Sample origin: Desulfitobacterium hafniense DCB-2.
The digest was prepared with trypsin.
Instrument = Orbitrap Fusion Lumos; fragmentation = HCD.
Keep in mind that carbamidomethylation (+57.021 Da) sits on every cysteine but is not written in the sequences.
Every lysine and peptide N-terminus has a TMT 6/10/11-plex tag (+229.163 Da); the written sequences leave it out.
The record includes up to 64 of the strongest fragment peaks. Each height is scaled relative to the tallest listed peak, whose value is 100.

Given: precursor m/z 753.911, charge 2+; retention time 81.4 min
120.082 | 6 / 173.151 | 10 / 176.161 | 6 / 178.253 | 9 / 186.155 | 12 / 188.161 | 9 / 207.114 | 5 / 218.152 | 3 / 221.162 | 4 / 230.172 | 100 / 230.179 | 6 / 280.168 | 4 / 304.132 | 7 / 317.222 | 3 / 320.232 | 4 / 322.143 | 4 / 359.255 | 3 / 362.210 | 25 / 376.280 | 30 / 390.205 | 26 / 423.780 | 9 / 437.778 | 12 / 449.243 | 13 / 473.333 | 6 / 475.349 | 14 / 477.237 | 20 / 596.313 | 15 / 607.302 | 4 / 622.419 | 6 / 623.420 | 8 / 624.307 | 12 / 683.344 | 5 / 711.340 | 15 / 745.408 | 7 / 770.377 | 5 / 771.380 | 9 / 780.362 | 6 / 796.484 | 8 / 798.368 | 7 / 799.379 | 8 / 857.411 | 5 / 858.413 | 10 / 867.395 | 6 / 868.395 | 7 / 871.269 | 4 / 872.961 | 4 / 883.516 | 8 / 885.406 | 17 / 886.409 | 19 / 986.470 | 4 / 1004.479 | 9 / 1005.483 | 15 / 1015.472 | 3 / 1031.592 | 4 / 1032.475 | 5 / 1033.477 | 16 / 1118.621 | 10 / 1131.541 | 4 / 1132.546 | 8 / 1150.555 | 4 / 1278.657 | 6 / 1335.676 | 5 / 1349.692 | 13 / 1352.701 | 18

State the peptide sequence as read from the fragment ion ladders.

Since the precursor at m/z 753.911 has charge 2+, its neutral mass is 1505.807 Da.

Reading from the C-terminal end, the y series starts at water plus a proton (19.018):
y1 376.280: +357.262 = K(+229.16)
y2 475.349: +99.069 = V
y3 622.419: +147.070 = F
y5 796.484: +174.065 = a mass that would fit S + S
y6 883.516: +87.032 = S
MH+ - last y ion: 623.30 = an unassigned stretch

b series | from N-terminus | start H+ (1.007):
b1 390.205: +389.198 = C(+57.02) with the terminal +229.16
b2 477.237: +87.032 = S
b3 624.307: +147.070 = F
b4 711.340: +87.033 = S
b5 798.368: +87.028 = S
b6 885.406: +87.038 = S
b7 1032.475: +147.069 = F
b8 1131.541: +99.066 = V
Remaining mass between the last b ion and MH+ - H2O: 357.26 = K(+229.16)

The match is the peptide CSFSSSFVK. Its calculated mass is 1505.795 Da.

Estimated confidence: 99%
Ions assigned:
  120.082 imm. F
  230.172 whole tag
  304.132 int. SFS-H2O
  322.143 int. SFS
  359.255 y1-NH3
  362.210 a1
  376.280 y1
  390.205 b1
  449.243 a2
  475.349 y2
  477.237 b2
  596.313 a3
  622.419 y3
  624.307 b3
  683.344 a4
  711.340 b4
  770.377 a5
  780.362 b5-H2O
  796.484 y5
  798.368 b5
  857.411 a6
  867.395 b6-H2O
  883.516 y6
  885.406 b6
  886.409 b6 13C
  1004.479 a7
  1032.475 b7
  1131.541 b8